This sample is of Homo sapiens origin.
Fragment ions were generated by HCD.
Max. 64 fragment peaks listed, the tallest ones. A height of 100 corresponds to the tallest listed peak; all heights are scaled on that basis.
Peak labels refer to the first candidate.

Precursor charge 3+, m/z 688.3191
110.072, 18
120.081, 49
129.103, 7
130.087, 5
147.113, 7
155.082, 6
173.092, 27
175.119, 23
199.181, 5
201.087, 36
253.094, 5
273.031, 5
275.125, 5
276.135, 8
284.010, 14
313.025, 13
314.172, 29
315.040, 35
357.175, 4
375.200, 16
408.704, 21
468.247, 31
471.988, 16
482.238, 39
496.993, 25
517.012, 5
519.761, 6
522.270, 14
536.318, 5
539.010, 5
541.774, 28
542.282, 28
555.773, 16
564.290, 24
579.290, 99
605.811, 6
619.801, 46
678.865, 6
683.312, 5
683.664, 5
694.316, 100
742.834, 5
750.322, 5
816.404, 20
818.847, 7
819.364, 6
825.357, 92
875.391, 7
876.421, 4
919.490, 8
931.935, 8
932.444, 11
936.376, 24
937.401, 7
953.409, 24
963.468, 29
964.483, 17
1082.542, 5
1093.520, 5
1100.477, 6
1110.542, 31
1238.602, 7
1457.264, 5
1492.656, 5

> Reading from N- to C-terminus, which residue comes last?
Arginine, symbol R.

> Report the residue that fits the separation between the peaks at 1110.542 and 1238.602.
The interval measures 128.060 and matches glutamine (Q), residue mass 128.059.

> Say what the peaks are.
110.07 is imm. H, 120.08 is imm. F, 173.09 is a2, 175.12 is y1, 201.09 is b2, 253.09 is int(HD), 275.13 is int(HH), 276.14 is int(FQ), 314.17 is b3, 375.20 is y3, 408.70 is b7²⁺, 482.24 is b8²⁺, 522.27 is y4, 555.77 is b9²⁺, 579.29 is y5, 619.80 is b10²⁺, 694.32 is y6, 742.83 is b12²⁺, 750.32 is y12²⁺, 816.40 is b7, 818.85 is y13²⁺, 825.36 is y7, 875.39 is y14²⁺, 931.94 is y15²⁺, 932.44 is y15²⁺ M+1, 953.41 is y8, 963.47 is b8, 1082.54 is a9, 1100.48 is y9, 1110.54 is b9, 1238.60 is b10

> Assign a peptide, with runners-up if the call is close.
1. AELLHHDFFQMDGFAER (99%)

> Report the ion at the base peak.
The identity of the m/z 694.316 peak is y6: the last 6 residues (DGFAER), charge 1+.